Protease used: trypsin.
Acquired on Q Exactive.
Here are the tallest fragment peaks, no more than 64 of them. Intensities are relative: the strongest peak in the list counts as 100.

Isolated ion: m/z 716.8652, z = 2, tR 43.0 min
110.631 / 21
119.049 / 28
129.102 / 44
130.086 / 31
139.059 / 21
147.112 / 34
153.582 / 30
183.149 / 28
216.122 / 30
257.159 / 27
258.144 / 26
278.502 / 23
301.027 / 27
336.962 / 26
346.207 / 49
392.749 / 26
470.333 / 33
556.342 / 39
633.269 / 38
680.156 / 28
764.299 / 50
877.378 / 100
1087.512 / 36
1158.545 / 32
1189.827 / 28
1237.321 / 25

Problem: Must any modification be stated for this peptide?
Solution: Nope.

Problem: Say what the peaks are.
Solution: y1 (147.112), y3 (346.207), y5 (556.342), b5 (633.269), b6 (764.299), b7 (877.378), b9 (1087.512), b10 (1158.545), y1-H2O (129.102), y1-NH3 (130.086), y2-H2O (257.159), y2-NH3 (258.144)

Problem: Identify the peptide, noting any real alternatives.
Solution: MRTEDMLPIAQK
Confidence: 99%